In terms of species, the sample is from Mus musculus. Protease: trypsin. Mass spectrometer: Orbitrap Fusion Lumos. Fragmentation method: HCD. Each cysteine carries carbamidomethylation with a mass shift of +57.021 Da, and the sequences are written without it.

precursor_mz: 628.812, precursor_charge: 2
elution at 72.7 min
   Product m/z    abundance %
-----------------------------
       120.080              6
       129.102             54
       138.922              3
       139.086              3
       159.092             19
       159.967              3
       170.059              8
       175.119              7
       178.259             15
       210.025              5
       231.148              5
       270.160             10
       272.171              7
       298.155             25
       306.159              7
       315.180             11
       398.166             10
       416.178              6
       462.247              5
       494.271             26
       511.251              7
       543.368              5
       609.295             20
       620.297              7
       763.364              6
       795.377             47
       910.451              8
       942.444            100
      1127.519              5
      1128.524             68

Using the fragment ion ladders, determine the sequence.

Precursor m/z 628.812, charge 2+, neutral mass 1255.609 Da.

y series | from C-terminus | start H2O + H+ (19.018):
y1 175.119: +156.101 = R
y(n) 494.271: +319.152 = a gap, perhaps R + Y
y(n) 609.295: +115.024 = D
y(n) 795.377: +186.082 = W
y(n) 942.444: +147.067 = F
y(n) 1128.524: +186.080 = W
Remainder from the last y ion to MH+: 128.09 = K

b series from the N-terminal end, starting value H+ (1.007):
b2 315.180: +314.173 = a gap, perhaps K + W
b3 462.247: +147.067 = F

From these steps alone: KWFWD[gap 319.152]R.

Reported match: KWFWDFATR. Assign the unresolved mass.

The gap of 319.152 is FAT, calculated 319.153.
The peptide's calculated mass is 1255.614 Da.

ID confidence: 0.99
Fragment ions: 120.08 immonium F, 159.09 immonium W, 175.12 y1, 298.16 b2-NH3, 315.18 b2, 462.25 b3, 494.27 y4, 609.30 y5, 620.30 p-NH3^2, 795.38 y6, 942.44 y7, 1128.52 y8